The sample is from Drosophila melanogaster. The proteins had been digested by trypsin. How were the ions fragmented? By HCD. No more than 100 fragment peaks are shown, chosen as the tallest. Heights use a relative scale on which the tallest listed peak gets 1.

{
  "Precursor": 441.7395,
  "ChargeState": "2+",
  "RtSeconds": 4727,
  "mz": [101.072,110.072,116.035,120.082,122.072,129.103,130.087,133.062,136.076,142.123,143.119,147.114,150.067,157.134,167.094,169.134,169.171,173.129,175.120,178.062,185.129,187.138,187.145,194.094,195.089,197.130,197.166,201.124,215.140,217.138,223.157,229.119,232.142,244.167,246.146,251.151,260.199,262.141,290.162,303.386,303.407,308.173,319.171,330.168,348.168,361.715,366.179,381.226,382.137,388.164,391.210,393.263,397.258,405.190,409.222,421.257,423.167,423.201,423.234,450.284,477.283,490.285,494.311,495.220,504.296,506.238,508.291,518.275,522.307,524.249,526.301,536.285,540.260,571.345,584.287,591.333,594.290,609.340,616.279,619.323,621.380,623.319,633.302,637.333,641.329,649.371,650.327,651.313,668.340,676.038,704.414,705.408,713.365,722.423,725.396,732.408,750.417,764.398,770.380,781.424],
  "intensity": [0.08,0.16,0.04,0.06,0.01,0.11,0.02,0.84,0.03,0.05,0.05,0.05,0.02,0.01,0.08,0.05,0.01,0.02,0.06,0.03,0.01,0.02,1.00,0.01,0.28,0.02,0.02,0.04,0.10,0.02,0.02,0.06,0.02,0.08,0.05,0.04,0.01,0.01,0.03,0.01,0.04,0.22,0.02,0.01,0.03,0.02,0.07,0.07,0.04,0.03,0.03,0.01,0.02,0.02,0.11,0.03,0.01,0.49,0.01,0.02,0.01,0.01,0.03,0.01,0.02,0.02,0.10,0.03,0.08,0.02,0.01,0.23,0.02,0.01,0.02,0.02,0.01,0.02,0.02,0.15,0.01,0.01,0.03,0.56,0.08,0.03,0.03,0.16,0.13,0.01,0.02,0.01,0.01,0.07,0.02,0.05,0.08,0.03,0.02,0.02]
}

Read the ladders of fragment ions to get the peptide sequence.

Neutral precursor mass: 881.464 Da, from m/z 441.7395 at charge 2+.

For the y series, read from the C-terminus and start from water plus a proton (19.018):
y1 133.062: +114.044 = N
y2 246.146: +113.084 = L/I
y ion 668.340: +422.194 = an open gap
y ion 781.424: +113.084 = L/I
Subtracting the last y ion from MH+: 101.05 = T

Reading from the N-terminal end, the b series starts at a proton (1.007):
b2 215.140: +214.133 = tentatively L/I + T, order unknown
b4 409.222: +194.082 = tentatively G + H, order unknown
b5 522.307: +113.085 = L/I
b6 637.333: +115.026 = D
b7 750.417: +113.084 = L/I
Step from the final b ion to the whole peptide (MH+ - H2O): 114.04 = N

These singly charged ions give only part of the sequence: TL(194.082 Da)LDLN. Read L as L or I.

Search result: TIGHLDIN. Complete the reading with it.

GH weighs 194.080, for the gap of 194.082.
The peptide's calculated mass is 881.461 Da.

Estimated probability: 99%
Peak identities: {"a2": 187.15, "y1": 133.06, "b6": 637.33, "int(GHLD)": 423.20, "int(GH)": 195.09, "int(IGH)": 308.17, "y6-NH3": 651.31, "H immonium": 110.07, "b6-H2O": 619.32, "y6": 668.34, "b4": 409.22, "b2": 215.14, "b5": 522.31, "a3": 244.17, "b7": 750.42, "int(GH-CO)": 167.09, "a4": 381.23, "a7": 722.42, "int(HLD)": 366.18, "y2-NH3": 229.12, "y2": 246.15, "b7-H2O": 732.41, "y1-NH3": 116.04, "int(HL)": 251.15, "a5": 494.31, "y6-H2O": 650.33, "int(IGHL)": 421.26, "y7-NH3": 764.40, "a6": 609.34, "b6++": 319.17, "b2-H2O": 197.13, "int(HL-CO)": 223.16, "b5-H2O": 504.30, "y7": 781.42, "y5-NH3": 594.29}